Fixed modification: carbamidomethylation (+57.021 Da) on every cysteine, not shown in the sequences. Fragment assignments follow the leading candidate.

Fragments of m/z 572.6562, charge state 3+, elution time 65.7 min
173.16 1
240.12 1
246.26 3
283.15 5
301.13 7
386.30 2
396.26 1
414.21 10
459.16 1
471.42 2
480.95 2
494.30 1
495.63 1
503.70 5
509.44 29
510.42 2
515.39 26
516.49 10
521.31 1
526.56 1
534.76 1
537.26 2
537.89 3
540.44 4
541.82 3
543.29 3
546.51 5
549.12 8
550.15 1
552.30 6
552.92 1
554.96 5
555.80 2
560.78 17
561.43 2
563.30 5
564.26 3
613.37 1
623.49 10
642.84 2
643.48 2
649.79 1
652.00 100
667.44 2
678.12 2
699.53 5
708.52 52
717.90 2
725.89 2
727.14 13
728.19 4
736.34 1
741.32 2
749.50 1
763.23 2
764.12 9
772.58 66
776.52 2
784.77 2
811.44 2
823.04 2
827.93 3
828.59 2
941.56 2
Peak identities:
ion	m/z
y2 +VK	246.26
y11^2+	623.49
y12^2+ +G	652.00
y13^2+ +L	708.52
y14^2+ +Q	772.58
y14^3+	515.39
y15^2+ +T	823.04
b3 +ATQ	301.13
b4 +L	414.21
y14-H2O^3+	509.44
b3-H2O	283.15
b11-H2O^2+	541.82
b14-H2O^2+	727.14
Proposed sequence: ATQLGTIANETIKEVK (prob. 99%)
Mods: none | Formula: C74H130N20O26 | Matched intensity: 68% | Backbone bonds with an ion: 6 of 15 | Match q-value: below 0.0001 | Source protein: Uncharacterized protein (NWMN_1645, A0A0H3K8U0) | Protein positions: 53-68 | Species: Staphylococcus aureus | Observed mass: 1714.947 Da | Order not shown by the fragments: T6-E14, V15-K16

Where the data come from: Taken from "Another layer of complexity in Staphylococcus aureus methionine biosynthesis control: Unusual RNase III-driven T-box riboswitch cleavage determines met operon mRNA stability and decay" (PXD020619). The sample was sourced from Staphylococcus aureus subsp. aureus str. Newman. Experimental condition: strain: Newman; material: cells; medium: chemically defined medium without methionine; treatment: methionine addition after methionine deprivation; dose: 10 mM methionine; time: 240 min after methionine addition; method: Orbitrap Elite, label-free. The enzyme used for digestion was trypsin. Fragment ions were generated by CID. Fragment masses are of low resolution, good to about 0.5 m/z.